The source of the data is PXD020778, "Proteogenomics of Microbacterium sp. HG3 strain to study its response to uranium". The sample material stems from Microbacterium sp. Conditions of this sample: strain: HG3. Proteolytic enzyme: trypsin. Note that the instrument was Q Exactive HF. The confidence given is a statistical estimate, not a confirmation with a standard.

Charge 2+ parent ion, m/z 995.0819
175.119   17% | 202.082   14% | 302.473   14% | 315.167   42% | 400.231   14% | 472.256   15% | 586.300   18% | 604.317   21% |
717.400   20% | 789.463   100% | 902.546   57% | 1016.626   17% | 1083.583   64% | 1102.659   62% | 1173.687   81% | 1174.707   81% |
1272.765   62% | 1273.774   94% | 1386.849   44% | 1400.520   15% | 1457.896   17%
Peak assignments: y1 (175.119), b2 (202.082), b3 (315.167), b6-H2O (586.300), b6 (604.317), b7 (717.400), y7 (789.463), y8 (902.546), y10 (1102.659), y11 (1173.687), y12 (1272.765), y12 iso1 (1273.774)
Rank 1: NSLFAAIVASIIPGVTLFR
ID confidence: 99%
Could also be: none close
Monoisotopic mass: 1988.1459 Da | Intensity explained: 68% | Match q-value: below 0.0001 | Order taken from the database: N1-S2, F4-A6, S10-I11, P13-F18